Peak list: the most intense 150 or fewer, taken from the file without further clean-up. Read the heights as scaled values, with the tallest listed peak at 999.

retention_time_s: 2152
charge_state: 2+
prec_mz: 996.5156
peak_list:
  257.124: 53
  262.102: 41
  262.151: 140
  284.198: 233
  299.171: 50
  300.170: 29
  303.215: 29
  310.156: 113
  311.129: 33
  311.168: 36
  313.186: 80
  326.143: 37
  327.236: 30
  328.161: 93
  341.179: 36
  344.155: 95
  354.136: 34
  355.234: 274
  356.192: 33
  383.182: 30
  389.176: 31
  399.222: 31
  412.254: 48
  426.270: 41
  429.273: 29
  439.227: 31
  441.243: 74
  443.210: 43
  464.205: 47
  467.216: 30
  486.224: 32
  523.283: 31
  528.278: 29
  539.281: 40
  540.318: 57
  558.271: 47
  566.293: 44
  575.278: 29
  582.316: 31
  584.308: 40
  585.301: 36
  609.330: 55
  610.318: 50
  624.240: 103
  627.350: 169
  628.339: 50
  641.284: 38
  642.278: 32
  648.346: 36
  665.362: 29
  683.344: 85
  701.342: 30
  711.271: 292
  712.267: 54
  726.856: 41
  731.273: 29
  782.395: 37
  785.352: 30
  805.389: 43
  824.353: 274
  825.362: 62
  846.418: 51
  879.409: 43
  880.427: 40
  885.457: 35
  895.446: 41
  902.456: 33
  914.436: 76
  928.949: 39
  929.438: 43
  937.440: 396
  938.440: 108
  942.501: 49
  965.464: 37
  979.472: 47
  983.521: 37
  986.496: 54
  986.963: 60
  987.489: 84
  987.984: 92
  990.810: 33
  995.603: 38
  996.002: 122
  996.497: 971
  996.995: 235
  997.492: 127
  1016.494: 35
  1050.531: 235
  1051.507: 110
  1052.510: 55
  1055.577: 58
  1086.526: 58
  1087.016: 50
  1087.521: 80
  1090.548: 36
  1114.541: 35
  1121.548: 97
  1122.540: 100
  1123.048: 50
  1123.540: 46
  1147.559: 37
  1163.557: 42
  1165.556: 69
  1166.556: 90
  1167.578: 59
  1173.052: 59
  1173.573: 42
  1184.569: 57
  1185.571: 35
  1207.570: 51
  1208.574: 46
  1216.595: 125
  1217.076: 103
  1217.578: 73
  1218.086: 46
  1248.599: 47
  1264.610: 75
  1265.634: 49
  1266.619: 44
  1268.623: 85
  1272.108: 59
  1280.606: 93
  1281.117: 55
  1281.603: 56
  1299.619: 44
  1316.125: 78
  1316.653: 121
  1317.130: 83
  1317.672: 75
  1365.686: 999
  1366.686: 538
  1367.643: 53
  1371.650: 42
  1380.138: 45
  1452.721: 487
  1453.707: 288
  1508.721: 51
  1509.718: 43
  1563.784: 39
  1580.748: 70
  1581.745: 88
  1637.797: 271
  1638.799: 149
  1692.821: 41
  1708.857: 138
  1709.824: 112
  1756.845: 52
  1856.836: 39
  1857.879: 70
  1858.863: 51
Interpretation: ALVAGQSPFAIILSC(+57.02)SDSR [99%]
Modified residues: carbamidomethylation on C15
Formula: C86H142N24O28S
Calculated mass: 1991.0146 Da
Cleavages seen: 14 of 18
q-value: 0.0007
Measured neutral mass: 1991.017 Da
Cleavage: one end was not made by the enzyme
Peak annotations:
ion	m/z
y12	1365.686
y12 13C	1366.686
y13	1452.721
y8	937.440
y6	711.271
y7	824.353
b4	355.234
y15	1637.797
y9	1050.531
b3	284.198
b7	627.350
y15 13C	1638.799
y2	262.151
y16	1708.857
y8 13C	938.440
y5	624.240
y10	1121.548
int AGQS	344.155
prec-H2O 2+ 13C	987.984
y14 13C	1581.745
y11	1268.623
y12 2+	683.344
prec-H2O 2+	987.489
y14	1580.748
y7 13C	825.362
b11	1055.577
b6	540.318
b7-H2O	609.330
int AGQ	257.124
y16-NH3 2+	846.418
b7-NH3	610.318
b10	942.501
b5	412.254
y4	464.205
y13 2+	726.856
y17-H2O 2+	895.446
int VAGQ	356.192
b6-NH3	523.283
a4	327.236

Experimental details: The sample was taken from Myxococcus xanthus. Experimental condition: material: cells; treatment: biotin 100 µM and cephalexin 35 µg/ml; time: 4 h; medium: 1% CTT liquid medium; extract: streptavidin enrichment of biotinylated proteins, on-bead tryptic digest. Proteins were digested with trypsin. Data were collected with HCD fragmentation on Orbitrap Exploris 480.